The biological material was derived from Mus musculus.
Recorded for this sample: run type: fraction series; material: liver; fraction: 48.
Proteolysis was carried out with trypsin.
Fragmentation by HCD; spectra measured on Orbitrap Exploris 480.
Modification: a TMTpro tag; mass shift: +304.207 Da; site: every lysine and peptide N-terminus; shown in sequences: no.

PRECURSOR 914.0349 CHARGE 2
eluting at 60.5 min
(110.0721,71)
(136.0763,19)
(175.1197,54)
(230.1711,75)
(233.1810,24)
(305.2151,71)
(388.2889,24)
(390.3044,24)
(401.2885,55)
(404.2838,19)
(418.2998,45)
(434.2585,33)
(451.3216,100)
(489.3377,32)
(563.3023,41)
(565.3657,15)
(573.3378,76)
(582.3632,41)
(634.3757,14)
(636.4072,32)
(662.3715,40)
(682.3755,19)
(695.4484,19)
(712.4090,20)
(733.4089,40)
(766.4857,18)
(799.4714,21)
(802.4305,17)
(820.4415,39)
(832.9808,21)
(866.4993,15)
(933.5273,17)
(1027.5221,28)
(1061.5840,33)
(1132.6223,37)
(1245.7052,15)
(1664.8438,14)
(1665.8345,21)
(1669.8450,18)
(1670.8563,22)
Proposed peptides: {"EEVASLQAIMK": 0.99}
Mods: only the fixed ones; Calculated mass: 1826.0469 Da; Matched intensity: 43%; Species: Mus musculus; Measured neutral mass: 1826.055 Da; Order not shown by the fragments: none
Peak identities: 451.3216: y1; 305.2151: tag ion; 563.3023: b2; 582.3632: y2; 662.3715: b3; 733.4089: b4; 820.4415: b5; 1132.6223: b8; 1061.5840: b7; 434.2585: b1; 695.4484: y3; 766.4857: y4; 802.4305: b5-H2O; 933.5273: b6; 1245.7052: b9; 634.3757: a3
Likely also present: LAFYPNQDGDILR, 2+, precursor 913.50. Ions: 175.1197: y1; 401.2885: y3; 489.3377: b2; 573.3378: y5; 636.4072: b3; 799.4714: b4; 1027.5221: y9